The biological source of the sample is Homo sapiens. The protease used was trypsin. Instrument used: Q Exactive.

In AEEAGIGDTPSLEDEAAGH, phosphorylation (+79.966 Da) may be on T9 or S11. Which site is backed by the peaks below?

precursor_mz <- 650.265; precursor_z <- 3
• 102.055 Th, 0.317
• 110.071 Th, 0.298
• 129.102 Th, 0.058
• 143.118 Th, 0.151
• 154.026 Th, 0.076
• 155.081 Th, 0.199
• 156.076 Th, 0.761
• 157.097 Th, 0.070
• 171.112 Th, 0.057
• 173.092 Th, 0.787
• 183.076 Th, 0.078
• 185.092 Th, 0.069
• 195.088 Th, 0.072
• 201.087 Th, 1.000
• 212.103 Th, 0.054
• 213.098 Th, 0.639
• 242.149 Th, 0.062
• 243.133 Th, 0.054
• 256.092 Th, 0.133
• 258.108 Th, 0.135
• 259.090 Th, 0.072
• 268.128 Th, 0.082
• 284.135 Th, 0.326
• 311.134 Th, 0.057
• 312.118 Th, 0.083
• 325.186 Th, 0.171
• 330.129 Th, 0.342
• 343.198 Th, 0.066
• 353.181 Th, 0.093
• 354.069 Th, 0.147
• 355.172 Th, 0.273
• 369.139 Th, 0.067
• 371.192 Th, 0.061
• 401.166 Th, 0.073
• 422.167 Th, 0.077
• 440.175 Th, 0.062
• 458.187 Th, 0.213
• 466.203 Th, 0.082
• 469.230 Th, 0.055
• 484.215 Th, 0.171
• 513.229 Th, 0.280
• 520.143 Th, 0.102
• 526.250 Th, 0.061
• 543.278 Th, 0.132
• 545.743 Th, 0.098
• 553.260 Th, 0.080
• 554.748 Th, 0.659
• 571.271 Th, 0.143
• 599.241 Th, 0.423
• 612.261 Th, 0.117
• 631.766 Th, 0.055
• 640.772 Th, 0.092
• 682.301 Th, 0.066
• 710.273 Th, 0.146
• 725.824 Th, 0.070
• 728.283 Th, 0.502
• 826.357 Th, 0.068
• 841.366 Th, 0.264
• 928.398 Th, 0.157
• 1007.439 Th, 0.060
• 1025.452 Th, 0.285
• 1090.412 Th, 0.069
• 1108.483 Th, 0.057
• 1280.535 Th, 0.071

Localized to T9: AEEAGIGDT[Phospho]PSLEDEAAGH. T9 fits y10^2 at 513.229, y9 at 928.398 and y10 at 1025.452; the alternative, S11, fails to.

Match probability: 0.99
Peak annotations: imm E 102.055; imm H 110.071; int GI-CO 143.118; y1 156.076; int PS-CO 157.097; int GI 171.112; a2 173.092; b2-H2O 183.076; int PS 185.092; y2-H2O 195.088; b2 201.087; y2 213.098; int AGI 242.149; int LE 243.133; int EAG 258.108; int EE 259.090; y3 284.135; b3-H2O 312.118; b3 330.129; int GDT[Phospho] 354.069; y4 355.172; int EAGI 371.192; b4 401.166; b5-H2O 440.175; b5 458.187; y5-H2O 466.203; y5 484.215; y10^2 513.229; a6 543.278; b6-H2O 553.260; y11-H3PO4^2 554.748; b6 571.271; y6 599.241; y12-H3PO4^2 612.261; y13-H3PO4^2 640.772; y7-H2O 710.273; y15-H3PO4^2 725.824; y7 728.283; b9-H3PO4 826.357; y8 841.366; y9 928.398; y10-H2O 1007.439; y10 1025.452; b11-H2O 1090.412; y11-H3PO4 1108.483; y13-H3PO4 1280.535